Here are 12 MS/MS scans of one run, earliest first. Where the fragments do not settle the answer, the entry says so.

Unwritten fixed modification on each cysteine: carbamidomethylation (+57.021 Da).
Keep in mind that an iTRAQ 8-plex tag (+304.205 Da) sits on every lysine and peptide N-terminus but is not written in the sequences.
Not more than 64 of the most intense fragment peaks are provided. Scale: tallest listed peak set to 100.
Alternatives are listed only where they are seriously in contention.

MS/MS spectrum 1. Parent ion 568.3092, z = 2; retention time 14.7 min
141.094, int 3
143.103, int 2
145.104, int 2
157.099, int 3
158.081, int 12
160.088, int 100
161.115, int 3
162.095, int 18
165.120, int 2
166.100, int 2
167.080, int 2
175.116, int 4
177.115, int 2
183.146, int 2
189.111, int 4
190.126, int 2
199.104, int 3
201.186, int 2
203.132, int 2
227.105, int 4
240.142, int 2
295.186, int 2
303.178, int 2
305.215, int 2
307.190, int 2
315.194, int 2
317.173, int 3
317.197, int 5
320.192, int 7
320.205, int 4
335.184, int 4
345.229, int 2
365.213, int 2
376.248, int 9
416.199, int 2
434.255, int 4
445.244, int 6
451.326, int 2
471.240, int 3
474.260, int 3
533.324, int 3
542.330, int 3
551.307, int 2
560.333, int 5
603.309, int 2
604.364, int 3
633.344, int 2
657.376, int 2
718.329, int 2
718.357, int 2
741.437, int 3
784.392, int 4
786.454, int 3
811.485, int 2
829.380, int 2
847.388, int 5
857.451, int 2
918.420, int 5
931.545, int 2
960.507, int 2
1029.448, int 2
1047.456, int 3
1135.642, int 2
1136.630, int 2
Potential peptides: no confident match
Precursor neutral mass: 1134.604 Da

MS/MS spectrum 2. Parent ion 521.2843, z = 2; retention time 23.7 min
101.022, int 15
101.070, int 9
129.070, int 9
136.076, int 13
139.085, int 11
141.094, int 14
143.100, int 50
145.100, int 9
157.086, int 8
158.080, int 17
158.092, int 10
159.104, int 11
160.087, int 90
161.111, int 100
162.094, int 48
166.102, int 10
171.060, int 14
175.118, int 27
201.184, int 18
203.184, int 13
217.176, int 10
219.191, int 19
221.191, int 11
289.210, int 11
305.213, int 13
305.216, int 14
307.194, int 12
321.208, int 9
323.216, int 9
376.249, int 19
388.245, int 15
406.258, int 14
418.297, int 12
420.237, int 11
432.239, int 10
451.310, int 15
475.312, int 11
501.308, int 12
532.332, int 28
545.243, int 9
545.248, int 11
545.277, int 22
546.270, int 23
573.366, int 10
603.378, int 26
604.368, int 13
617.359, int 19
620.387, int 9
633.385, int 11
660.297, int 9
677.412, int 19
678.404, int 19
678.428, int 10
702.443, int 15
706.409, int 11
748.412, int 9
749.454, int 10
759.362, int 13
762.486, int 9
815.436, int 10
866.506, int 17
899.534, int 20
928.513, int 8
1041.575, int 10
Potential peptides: not identified
Precursor neutral mass: 1040.554 Da

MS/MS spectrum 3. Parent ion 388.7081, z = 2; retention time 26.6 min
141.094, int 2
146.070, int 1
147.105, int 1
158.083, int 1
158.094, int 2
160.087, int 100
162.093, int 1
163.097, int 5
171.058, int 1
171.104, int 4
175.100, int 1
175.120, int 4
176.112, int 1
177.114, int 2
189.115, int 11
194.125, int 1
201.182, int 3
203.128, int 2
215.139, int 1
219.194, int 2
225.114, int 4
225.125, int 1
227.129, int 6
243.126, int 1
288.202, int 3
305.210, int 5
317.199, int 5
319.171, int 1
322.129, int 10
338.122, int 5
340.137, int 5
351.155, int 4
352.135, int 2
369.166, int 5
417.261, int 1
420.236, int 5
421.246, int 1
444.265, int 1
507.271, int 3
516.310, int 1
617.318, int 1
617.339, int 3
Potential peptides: no confident match
Precursor neutral mass: 775.402 Da

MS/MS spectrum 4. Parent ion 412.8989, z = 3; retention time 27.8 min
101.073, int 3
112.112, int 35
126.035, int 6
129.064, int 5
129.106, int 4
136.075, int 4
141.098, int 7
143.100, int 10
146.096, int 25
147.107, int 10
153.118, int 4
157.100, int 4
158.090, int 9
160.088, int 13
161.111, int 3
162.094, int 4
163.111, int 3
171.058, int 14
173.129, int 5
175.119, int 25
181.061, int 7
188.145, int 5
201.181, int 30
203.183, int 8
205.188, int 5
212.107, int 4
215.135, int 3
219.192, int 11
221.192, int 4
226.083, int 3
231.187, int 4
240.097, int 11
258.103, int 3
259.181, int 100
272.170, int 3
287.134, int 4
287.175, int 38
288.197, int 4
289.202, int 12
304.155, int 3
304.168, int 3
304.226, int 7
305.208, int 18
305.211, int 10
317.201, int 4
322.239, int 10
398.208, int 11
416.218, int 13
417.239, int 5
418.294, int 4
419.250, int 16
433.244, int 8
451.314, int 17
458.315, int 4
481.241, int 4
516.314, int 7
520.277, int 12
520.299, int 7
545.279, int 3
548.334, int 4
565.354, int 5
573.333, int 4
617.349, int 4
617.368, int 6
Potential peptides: none found
Precursor neutral mass: 1235.675 Da

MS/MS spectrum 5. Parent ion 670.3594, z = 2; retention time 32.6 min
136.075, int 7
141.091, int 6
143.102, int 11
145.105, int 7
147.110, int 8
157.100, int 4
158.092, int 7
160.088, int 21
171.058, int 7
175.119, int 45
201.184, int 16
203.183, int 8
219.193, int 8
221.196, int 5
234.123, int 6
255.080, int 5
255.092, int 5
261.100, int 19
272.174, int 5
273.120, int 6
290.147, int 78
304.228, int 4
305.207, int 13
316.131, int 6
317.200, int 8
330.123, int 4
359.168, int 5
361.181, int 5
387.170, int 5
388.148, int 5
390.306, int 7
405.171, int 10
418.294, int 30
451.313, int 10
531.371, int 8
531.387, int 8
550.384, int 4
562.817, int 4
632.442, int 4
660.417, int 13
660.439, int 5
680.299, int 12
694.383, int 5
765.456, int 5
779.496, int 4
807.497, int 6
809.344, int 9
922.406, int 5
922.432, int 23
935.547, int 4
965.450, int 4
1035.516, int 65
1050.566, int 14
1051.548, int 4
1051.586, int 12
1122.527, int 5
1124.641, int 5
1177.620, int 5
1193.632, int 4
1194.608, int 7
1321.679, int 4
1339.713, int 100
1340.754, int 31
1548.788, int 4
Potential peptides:
1) LIETQM[+15.9949]ER	about even, 45%
2) other	about even, 55%
Precursor neutral mass: 1338.704 Da
Assigned peaks:
136.075, int 7 (?)
141.091, int 6 (?)
143.102, int 11 (?)
145.105, int 7 (?)
147.110, int 8 (?)
157.100, int 4 (?)
158.092, int 7 (y1-NH3)
160.088, int 21 (?)
171.058, int 7 (?)
175.119, int 45 (y1)
201.184, int 16 (?)
203.183, int 8 (?)
219.193, int 8 (?)
221.196, int 5 (?)
234.123, int 6 (?)
255.080, int 5 (?)
255.092, int 5 (?)
261.100, int 19 (?)
272.174, int 5 (?)
273.120, int 6 (?)
290.147, int 78 (?)
304.228, int 4 (?)
305.207, int 13 (?)
316.131, int 6 (?)
317.200, int 8 (?)
330.123, int 4 (?)
359.168, int 5 (?)
361.181, int 5 (?)
387.170, int 5 (?)
388.148, int 5 (?)
390.306, int 7 (a1)
405.171, int 10 (y6^2+)
418.294, int 30 (b1)
451.313, int 10 (?)
531.371, int 8 (?)
531.387, int 8 (b2)
550.384, int 4 (?)
562.817, int 4 (?)
632.442, int 4 (?)
660.417, int 13 (b3)
660.439, int 5 (?)
680.299, int 12 (y5)
694.383, int 5 (?)
765.456, int 5 (?)
779.496, int 4 (?)
807.497, int 6 (?)
809.344, int 9 (y6)
922.406, int 5 (?)
922.432, int 23 (y7)
935.547, int 4 (?)
965.450, int 4 (?)
1035.516, int 65 (?)
1050.566, int 14 (?)
1051.548, int 4 (?)
1051.586, int 12 (?)
1122.527, int 5 (?)
1124.641, int 5 (?)
1177.620, int 5 (?)
1193.632, int 4 (?)
1194.608, int 7 (?)
1321.679, int 4 (?)
1339.713, int 100 (parent)
1340.754, int 31 (?)
1548.788, int 4 (?)

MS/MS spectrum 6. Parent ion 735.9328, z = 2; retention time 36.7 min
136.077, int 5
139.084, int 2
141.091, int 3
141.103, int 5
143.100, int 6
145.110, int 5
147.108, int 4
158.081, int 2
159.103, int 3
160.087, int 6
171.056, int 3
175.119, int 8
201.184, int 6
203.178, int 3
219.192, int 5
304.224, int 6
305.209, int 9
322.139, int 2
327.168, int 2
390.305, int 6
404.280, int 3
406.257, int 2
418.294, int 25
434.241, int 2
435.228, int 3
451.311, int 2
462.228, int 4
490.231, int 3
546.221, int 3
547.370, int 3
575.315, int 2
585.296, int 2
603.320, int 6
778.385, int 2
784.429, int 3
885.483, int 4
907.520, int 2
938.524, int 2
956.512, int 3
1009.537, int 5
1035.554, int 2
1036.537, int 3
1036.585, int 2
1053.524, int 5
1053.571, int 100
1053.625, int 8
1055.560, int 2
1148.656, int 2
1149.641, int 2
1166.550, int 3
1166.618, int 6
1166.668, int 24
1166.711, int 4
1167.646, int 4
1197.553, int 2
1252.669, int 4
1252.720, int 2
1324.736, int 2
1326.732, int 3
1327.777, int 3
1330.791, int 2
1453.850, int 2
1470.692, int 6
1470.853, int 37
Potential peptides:
1) LPATGYLIYR	highly likely, 90%
Precursor neutral mass: 1469.851 Da
Assigned peaks:
136.077, int 5 (immonium Y)
139.084, int 2 (?)
141.091, int 3 (?)
141.103, int 5 (?)
143.100, int 6 (?)
145.110, int 5 (?)
147.108, int 4 (?)
158.081, int 2 (?)
159.103, int 3 (?)
160.087, int 6 (?)
171.056, int 3 (?)
175.119, int 8 (y1)
201.184, int 6 (?)
203.178, int 3 (?)
219.192, int 5 (?)
304.224, int 6 (?)
305.209, int 9 (?)
322.139, int 2 (int. TGY)
327.168, int 2 (int. PATG)
390.305, int 6 (a1)
404.280, int 3 (?)
406.257, int 2 (?)
418.294, int 25 (b1)
434.241, int 2 (y3-NH3)
435.228, int 3 (?)
451.311, int 2 (?)
462.228, int 4 (?)
490.231, int 3 (int. PATGY)
546.221, int 3 (?)
547.370, int 3 (?)
575.315, int 2 (?)
585.296, int 2 (?)
603.320, int 6 (?)
778.385, int 2 (?)
784.429, int 3 (y6)
885.483, int 4 (y7)
907.520, int 2 (b6)
938.524, int 2 (y8-H2O)
956.512, int 3 (y8)
1009.537, int 5 (?)
1035.554, int 2 (y9-H2O)
1036.537, int 3 (y9-NH3)
1036.585, int 2 (?)
1053.524, int 5 (?)
1053.571, int 100 (y9)
1053.625, int 8 (?)
1055.560, int 2 (?)
1148.656, int 2 (?)
1149.641, int 2 (?)
1166.550, int 3 (?)
1166.618, int 6 (?)
1166.668, int 24 (?)
1166.711, int 4 (?)
1167.646, int 4 (?)
1197.553, int 2 (?)
1252.669, int 4 (?)
1252.720, int 2 (?)
1324.736, int 2 (?)
1326.732, int 3 (?)
1327.777, int 3 (?)
1330.791, int 2 (?)
1453.850, int 2 (?)
1470.692, int 6 (?)
1470.853, int 37 (parent)

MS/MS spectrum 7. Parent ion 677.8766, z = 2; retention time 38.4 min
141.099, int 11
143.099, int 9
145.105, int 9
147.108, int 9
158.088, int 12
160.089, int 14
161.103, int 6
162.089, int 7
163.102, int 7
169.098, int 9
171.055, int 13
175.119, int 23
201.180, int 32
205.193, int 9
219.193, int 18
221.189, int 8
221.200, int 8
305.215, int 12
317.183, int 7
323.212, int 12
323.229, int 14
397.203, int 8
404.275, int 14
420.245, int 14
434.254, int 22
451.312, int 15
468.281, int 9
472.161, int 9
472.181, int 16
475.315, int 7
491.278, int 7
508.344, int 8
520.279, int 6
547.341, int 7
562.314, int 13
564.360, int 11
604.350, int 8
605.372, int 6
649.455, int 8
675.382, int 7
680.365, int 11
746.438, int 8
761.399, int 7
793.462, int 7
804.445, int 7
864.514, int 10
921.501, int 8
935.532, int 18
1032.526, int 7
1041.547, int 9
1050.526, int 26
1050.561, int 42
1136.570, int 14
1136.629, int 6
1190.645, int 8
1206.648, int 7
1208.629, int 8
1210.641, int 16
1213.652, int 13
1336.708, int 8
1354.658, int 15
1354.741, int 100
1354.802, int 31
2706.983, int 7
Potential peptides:
1) DAALAFLSSR	more likely than not, 75%
2) other	less likely, 25%
Precursor neutral mass: 1353.739 Da
Assigned peaks:
141.099, int 11 (?)
143.099, int 9 (?)
145.105, int 9 (?)
147.108, int 9 (?)
158.088, int 12 (?)
160.089, int 14 (?)
161.103, int 6 (?)
162.089, int 7 (?)
163.102, int 7 (?)
169.098, int 9 (?)
171.055, int 13 (?)
175.119, int 23 (y1)
201.180, int 32 (?)
205.193, int 9 (?)
219.193, int 18 (?)
221.189, int 8 (?)
221.200, int 8 (?)
305.215, int 12 (tag ion)
317.183, int 7 (?)
323.212, int 12 (?)
323.229, int 14 (?)
397.203, int 8 (?)
404.275, int 14 (?)
420.245, int 14 (b1)
434.254, int 22 (?)
451.312, int 15 (?)
468.281, int 9 (?)
472.161, int 9 (?)
472.181, int 16 (?)
475.315, int 7 (?)
491.278, int 7 (b2)
508.344, int 8 (?)
520.279, int 6 (?)
547.341, int 7 (?)
562.314, int 13 (b3)
564.360, int 11 (?)
604.350, int 8 (?)
605.372, int 6 (?)
649.455, int 8 (?)
675.382, int 7 (?)
680.365, int 11 (y6)
746.438, int 8 (b5)
761.399, int 7 (?)
793.462, int 7 (y7)
804.445, int 7 (?)
864.514, int 10 (?)
921.501, int 8 (?)
935.532, int 18 (y9)
1032.526, int 7 (?)
1041.547, int 9 (?)
1050.526, int 26 (?)
1050.561, int 42 (?)
1136.570, int 14 (?)
1136.629, int 6 (?)
1190.645, int 8 (?)
1206.648, int 7 (?)
1208.629, int 8 (?)
1210.641, int 16 (?)
1213.652, int 13 (?)
1336.708, int 8 (?)
1354.658, int 15 (?)
1354.741, int 100 (?)
1354.802, int 31 (?)
2706.983, int 7 (?)

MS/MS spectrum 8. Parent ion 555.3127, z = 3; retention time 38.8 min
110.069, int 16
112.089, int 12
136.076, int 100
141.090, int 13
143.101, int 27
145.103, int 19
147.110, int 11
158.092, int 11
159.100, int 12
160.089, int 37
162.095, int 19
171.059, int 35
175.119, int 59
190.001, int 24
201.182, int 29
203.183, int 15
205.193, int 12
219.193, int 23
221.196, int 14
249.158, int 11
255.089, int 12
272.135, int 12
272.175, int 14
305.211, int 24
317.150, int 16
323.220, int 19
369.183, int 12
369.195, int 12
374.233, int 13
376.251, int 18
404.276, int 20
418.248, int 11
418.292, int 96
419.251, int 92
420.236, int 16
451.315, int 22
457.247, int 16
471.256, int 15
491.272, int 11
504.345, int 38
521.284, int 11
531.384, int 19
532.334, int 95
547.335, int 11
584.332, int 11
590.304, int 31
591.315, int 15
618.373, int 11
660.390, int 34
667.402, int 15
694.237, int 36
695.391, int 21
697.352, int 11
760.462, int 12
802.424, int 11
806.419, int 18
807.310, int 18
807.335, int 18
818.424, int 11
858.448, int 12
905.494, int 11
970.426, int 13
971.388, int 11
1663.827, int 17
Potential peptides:
1) IQNVVTSFAPQR	less likely, 30%
2) other	more likely than not, 70%
Precursor neutral mass: 1662.916 Da
Assigned peaks:
110.069, int 16 (?)
112.089, int 12 (?)
136.076, int 100 (?)
141.090, int 13 (?)
143.101, int 27 (?)
145.103, int 19 (?)
147.110, int 11 (?)
158.092, int 11 (y1-NH3)
159.100, int 12 (?)
160.089, int 37 (?)
162.095, int 19 (?)
171.059, int 35 (?)
175.119, int 59 (y1)
190.001, int 24 (?)
201.182, int 29 (?)
203.183, int 15 (?)
205.193, int 12 (?)
219.193, int 23 (?)
221.196, int 14 (?)
249.158, int 11 (?)
255.089, int 12 (?)
272.135, int 12 (?)
272.175, int 14 (?)
305.211, int 24 (tag ion)
317.150, int 16 (?)
323.220, int 19 (?)
369.183, int 12 (?)
369.195, int 12 (?)
374.233, int 13 (?)
376.251, int 18 (?)
404.276, int 20 (?)
418.248, int 11 (?)
418.292, int 96 (b1)
419.251, int 92 (?)
420.236, int 16 (?)
451.315, int 22 (?)
457.247, int 16 (?)
471.256, int 15 (?)
491.272, int 11 (?)
504.345, int 38 (?)
521.284, int 11 (?)
531.384, int 19 (?)
532.334, int 95 (?)
547.335, int 11 (?)
584.332, int 11 (?)
590.304, int 31 (?)
591.315, int 15 (?)
618.373, int 11 (?)
660.390, int 34 (b3)
667.402, int 15 (?)
694.237, int 36 (?)
695.391, int 21 (?)
697.352, int 11 (?)
760.462, int 12 (?)
802.424, int 11 (?)
806.419, int 18 (y7)
807.310, int 18 (?)
807.335, int 18 (?)
818.424, int 11 (?)
858.448, int 12 (?)
905.494, int 11 (y8)
970.426, int 13 (?)
971.388, int 11 (?)
1663.827, int 17 (?)

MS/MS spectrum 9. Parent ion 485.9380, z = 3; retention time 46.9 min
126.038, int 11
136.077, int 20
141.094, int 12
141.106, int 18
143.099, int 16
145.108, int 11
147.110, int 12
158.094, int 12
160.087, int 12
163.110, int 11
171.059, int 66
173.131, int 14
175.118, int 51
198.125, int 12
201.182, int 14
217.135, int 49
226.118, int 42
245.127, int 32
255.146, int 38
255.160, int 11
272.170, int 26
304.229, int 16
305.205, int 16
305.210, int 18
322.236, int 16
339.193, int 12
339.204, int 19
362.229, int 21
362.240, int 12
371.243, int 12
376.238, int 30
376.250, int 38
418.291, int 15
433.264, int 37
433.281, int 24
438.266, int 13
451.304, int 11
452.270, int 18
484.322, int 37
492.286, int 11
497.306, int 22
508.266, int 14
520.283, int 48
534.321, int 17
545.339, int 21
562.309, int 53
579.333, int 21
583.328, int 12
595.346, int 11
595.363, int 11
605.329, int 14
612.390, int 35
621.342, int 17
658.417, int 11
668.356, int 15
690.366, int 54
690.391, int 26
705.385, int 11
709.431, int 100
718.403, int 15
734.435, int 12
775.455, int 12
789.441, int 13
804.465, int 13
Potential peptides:
1) ANYERFVPR	about even, 40%
2) other	about even, 60%
Precursor neutral mass: 1454.792 Da
Assigned peaks:
126.038, int 11 (?)
136.077, int 20 (immonium Y)
141.094, int 12 (?)
141.106, int 18 (?)
143.099, int 16 (?)
145.108, int 11 (?)
147.110, int 12 (?)
158.094, int 12 (y1-NH3)
160.087, int 12 (?)
163.110, int 11 (?)
171.059, int 66 (?)
173.131, int 14 (?)
175.118, int 51 (y1)
198.125, int 12 (?)
201.182, int 14 (?)
217.135, int 49 (?)
226.118, int 42 (?)
245.127, int 32 (?)
255.146, int 38 (y2-NH3)
255.160, int 11 (?)
272.170, int 26 (y2)
304.229, int 16 (?)
305.205, int 16 (?)
305.210, int 18 (?)
322.236, int 16 (?)
339.193, int 12 (?)
339.204, int 19 (?)
362.229, int 21 (?)
362.240, int 12 (?)
371.243, int 12 (y3)
376.238, int 30 (?)
376.250, int 38 (b1)
418.291, int 15 (?)
433.264, int 37 (?)
433.281, int 24 (?)
438.266, int 13 (?)
451.304, int 11 (?)
452.270, int 18 (?)
484.322, int 37 (?)
492.286, int 11 (?)
497.306, int 22 (?)
508.266, int 14 (?)
520.283, int 48 (?)
534.321, int 17 (?)
545.339, int 21 (?)
562.309, int 53 (?)
579.333, int 21 (?)
583.328, int 12 (?)
595.346, int 11 (?)
595.363, int 11 (?)
605.329, int 14 (?)
612.390, int 35 (?)
621.342, int 17 (?)
658.417, int 11 (?)
668.356, int 15 (?)
690.366, int 54 (?)
690.391, int 26 (?)
705.385, int 11 (?)
709.431, int 100 (?)
718.403, int 15 (?)
734.435, int 12 (?)
775.455, int 12 (?)
789.441, int 13 (?)
804.465, int 13 (?)

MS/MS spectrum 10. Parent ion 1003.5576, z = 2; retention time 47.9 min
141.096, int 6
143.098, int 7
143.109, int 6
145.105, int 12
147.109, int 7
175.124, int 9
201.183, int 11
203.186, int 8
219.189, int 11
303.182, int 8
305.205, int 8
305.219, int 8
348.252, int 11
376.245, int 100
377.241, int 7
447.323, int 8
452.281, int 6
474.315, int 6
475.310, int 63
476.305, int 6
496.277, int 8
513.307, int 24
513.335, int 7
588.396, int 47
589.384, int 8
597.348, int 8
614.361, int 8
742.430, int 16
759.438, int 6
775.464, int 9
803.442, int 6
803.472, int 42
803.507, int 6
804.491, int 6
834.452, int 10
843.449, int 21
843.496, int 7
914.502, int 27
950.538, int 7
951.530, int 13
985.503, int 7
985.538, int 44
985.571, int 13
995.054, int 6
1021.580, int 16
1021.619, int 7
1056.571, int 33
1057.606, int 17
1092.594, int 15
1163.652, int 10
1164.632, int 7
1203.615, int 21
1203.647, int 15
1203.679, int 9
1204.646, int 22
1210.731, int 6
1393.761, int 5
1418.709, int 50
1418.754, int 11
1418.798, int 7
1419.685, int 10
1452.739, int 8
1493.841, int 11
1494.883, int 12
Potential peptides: not identified
Precursor neutral mass: 2005.101 Da

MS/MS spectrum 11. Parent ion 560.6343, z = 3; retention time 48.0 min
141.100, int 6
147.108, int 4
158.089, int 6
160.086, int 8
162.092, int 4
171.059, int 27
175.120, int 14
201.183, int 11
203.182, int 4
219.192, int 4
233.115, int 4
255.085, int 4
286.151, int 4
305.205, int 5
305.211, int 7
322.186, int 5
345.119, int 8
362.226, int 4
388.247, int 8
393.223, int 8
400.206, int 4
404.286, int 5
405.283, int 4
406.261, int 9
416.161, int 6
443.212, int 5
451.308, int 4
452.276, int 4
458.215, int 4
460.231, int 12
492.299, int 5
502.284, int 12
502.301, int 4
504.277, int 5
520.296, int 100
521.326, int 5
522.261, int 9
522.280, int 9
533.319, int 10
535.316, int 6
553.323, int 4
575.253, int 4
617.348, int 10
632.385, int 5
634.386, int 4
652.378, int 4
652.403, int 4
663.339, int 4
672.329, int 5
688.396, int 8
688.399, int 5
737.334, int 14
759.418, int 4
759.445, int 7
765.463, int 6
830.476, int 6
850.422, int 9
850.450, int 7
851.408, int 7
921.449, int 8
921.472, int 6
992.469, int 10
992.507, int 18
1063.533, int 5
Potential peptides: none found
Precursor neutral mass: 1678.881 Da

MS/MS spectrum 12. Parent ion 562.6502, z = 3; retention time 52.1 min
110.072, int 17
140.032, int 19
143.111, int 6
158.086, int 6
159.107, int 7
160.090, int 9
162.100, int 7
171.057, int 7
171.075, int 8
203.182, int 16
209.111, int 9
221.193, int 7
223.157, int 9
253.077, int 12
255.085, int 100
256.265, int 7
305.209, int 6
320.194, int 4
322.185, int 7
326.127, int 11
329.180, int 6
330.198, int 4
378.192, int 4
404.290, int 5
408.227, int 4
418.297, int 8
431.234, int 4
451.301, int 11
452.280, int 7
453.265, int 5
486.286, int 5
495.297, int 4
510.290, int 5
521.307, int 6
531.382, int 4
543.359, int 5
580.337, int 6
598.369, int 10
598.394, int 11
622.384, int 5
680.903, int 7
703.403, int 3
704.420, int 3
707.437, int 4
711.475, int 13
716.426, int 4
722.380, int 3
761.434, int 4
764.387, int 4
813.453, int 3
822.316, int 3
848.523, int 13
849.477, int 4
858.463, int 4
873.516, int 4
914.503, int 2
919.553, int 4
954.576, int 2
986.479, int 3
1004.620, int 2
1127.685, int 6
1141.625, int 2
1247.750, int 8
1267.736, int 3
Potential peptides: none found
Precursor neutral mass: 1684.929 Da

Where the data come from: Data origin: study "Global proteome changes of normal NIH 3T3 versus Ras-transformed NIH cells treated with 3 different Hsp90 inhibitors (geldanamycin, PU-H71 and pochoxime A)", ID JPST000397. Taxon: Mus musculus. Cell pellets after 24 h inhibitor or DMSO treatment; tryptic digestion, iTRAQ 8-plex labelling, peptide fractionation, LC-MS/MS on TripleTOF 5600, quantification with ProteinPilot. Experimental condition: material: cultured fibroblast cells; time: 24 h treatment; medium: DMEM with 10% fetal bovine serum; mixed in run: normal NIH-3T3 and Ras-transformed NIH-3T3 cells treated with vehicle (DMSO), geldanamycin, PU-H71 or pochoxime A. Digest: trypsin. The instrument used was TripleTOF 5600.